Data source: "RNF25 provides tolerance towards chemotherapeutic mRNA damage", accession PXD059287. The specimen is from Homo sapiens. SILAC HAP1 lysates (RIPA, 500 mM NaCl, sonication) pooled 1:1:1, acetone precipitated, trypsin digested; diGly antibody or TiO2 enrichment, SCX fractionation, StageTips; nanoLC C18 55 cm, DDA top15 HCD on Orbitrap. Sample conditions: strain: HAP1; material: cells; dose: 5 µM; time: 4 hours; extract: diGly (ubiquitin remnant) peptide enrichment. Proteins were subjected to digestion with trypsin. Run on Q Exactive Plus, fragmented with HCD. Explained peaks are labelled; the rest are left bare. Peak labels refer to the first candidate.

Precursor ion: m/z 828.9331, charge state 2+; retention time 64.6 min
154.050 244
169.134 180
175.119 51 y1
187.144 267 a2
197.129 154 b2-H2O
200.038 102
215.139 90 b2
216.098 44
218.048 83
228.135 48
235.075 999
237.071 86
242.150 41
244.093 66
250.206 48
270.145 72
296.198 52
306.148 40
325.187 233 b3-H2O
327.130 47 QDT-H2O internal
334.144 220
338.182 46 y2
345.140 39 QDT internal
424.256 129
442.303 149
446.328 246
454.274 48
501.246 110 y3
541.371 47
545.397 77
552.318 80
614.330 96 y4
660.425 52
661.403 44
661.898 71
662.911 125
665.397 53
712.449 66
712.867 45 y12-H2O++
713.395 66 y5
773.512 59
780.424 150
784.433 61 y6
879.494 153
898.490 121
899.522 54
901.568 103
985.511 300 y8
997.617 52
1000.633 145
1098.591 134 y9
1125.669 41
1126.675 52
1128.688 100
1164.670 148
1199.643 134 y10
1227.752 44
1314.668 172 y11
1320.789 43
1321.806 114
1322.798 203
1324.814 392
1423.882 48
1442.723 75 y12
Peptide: TLQDTLSNAVIYYR
Probability correct: 0.99
Error: -0.1 ppm
Share of listed intensity explained: 28%
Bond coverage: 11 of 13
Precursor neutral mass: 1655.852 Da
Probable second peptide in the scan: SM[Oxidation]VPVQVQLDVPVVK (2+), giving 235.075 b2, 334.144 b3, 442.303 y4, 541.371 y5, 1320.789 y12